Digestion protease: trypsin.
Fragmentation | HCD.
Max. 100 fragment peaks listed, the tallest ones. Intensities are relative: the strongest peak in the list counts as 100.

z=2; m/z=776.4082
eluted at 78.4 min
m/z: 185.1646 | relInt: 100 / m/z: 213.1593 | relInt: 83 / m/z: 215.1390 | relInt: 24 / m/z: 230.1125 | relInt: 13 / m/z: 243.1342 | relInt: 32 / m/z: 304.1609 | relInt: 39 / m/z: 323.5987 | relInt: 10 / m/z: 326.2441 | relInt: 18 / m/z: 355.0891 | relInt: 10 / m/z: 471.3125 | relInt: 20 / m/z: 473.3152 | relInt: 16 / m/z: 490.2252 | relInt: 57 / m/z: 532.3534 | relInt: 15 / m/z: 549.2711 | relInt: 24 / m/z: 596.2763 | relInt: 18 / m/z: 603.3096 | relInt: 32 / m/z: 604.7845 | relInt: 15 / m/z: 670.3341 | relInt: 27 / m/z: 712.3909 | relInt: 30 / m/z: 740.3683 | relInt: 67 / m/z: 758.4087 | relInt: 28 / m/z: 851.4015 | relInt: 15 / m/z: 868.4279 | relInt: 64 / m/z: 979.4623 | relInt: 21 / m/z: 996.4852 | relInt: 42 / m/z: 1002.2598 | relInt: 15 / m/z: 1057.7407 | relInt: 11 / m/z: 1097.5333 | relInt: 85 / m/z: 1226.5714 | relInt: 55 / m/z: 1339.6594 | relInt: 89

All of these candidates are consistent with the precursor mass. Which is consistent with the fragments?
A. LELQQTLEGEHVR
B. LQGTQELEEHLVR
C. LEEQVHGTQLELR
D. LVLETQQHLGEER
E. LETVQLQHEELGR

It is D, LVLETQQHLGEER. b and y ions that find a matching peak: 1 for A, 0 for B, 1 for C, 13 for D and 4 for E.

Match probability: 99%
Peaks accounted for: 185.1646 a2; 213.1593 b2; 215.1390 int(LE-CO); 230.1125 int(TQ); 243.1342 int(LE); 304.1609 y2; 326.2441 b3; 490.2252 y4; 549.2711 y9^2+; 603.3096 y5; 604.7845 y10-H2O^2+; 670.3341 y11^2+; 740.3683 y6; 851.4015 y7-NH3; 868.4279 y7; 979.4623 y8-NH3; 996.4852 y8; 1097.5333 y9; 1226.5714 y10; 1339.6594 y11